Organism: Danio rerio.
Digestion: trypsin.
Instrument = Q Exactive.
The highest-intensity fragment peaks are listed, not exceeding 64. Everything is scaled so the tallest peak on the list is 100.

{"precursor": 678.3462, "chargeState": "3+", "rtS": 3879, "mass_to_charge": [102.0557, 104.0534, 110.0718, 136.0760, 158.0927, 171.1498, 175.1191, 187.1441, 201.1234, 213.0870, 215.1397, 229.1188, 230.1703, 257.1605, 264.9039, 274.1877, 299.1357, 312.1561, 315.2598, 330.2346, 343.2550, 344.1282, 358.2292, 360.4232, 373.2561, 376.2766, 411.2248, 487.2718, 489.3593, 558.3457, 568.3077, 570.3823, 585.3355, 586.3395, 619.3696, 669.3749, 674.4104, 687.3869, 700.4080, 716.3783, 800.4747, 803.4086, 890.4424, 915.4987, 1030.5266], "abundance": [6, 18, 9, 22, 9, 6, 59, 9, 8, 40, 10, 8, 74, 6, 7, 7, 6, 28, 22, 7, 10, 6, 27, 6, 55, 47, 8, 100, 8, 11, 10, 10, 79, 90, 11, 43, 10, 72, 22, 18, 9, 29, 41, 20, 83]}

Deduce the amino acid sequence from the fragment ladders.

The uncharged mass of the precursor at m/z 678.3462 (3+) is 2032.017 Da.

The y-ion series, read from the C-terminus, with a start of 19.018 (water plus a proton):
y1 175.1191: +156.1013 = R
y2 274.1877: +99.0686 = V
y3 373.2561: +99.0684 = V
y5 585.3355: +212.0794 = possibly D + P (order not shown)
y6 716.3783: +131.0428 = M
y7 803.4086: +87.0303 = S
y8 890.4424: +87.0338 = S
Last y ion to MH+: 1142.58 = an unread stretch

b ladder as read from the N-terminus, with a proton (1.007) as the base:
b1 358.2292: +357.2219 = Q with the terminal +229.16
b2 487.2718: +129.0426 = E
b3 586.3395: +99.0677 = V
b4 687.3869: +101.0474 = T
b5 800.4747: +113.0878 = L/I
b6 915.4987: +115.0240 = D
b7 1030.5266: +115.0279 = D

Between the cleavages of b 1030.5266 and y 890.4424, by the precursor mass: 113.06 = L/I

From these steps alone: [+229.1629]-QEVTLDDLSSM[gap 212.0794]VVR. Any L could be I.

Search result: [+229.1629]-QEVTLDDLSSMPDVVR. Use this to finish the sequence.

The gap of 212.0794 is PD, calculated 212.080.
Peptide mass: 2032.035 Da (calculated).

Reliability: high
What each peak is: 487.2718 -> b2, 586.3395 -> b3, 1030.5266 -> b7, 585.3355 -> y5, 230.1703 -> whole tag, 687.3869 -> b4, 175.1191 -> y1, 373.2561 -> y3, 669.3749 -> b4-H2O, 890.4424 -> y8, 213.0870 -> internal PD, 803.4086 -> y7, 312.1561 -> internal PDV, 358.2292 -> b1, 915.4987 -> b6, 716.3783 -> y6, 104.0534 -> immonium M, 558.3457 -> a3, 215.1397 -> internal TL, 568.3077 -> y5-NH3, 158.0927 -> y1-NH3, 187.1441 -> internal TL-CO, 800.4747 -> b5, 201.1234 -> internal VT, 229.1188 -> internal EV, 411.2248 -> internal PDVV, 274.1877 -> y2, 330.2346 -> a1, 102.0557 -> immonium E, 257.1605 -> y2-NH3, 344.1282 -> internal MPD